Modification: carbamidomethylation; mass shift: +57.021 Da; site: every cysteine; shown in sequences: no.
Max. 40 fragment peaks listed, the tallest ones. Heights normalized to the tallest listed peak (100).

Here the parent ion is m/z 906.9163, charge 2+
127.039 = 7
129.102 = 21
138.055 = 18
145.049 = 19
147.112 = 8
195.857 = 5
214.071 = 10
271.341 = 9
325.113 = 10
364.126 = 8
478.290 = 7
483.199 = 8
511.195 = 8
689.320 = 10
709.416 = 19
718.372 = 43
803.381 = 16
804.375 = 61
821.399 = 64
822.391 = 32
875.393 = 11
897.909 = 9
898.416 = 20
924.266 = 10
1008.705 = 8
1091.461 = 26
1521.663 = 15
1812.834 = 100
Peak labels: y1 +K (147.112); y6 (689.320); y10 (1091.461); y14 (1521.663); y1-H2O (129.102); prec-H2O 2+ (897.909)
Leading candidate: KYTESISEGEQNNDAK (probable, 90%)
Elemental formula: C74H117N21O32 | Monoisotopic mass: 1811.8174 Da | Precursor mass error: +0.4 ppm | Backbone bonds with an ion: 4 of 15 | Protein match: beta-glucosidase (SAMN05444388_101370, A0A1M5GE14) | Residues: 611-626 | Protein's organism: Flavobacterium johnsoniae | Neutral mass: 1811.818 Da | Stretches of unproven order: K1-Y2, T3-I6, S7-E10, Q11-A15

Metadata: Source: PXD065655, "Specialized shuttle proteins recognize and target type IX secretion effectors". The biological source of the sample is Flavobacterium johnsoniae. Sample conditions: strain: CJ1827 (streptomycin-resistant derivative of ATCC 17061); material: cell lysate; medium: Casitone Yeast Extract (CYE); extract: anti-GFP co-immunoprecipitation after DSSO cross-linking. The digest was prepared with trypsin. The mass spectrometer was Q Exactive Plus. The peak lists were processed by MaxQuant, which moves fragments of known charge to their 1+ m/z.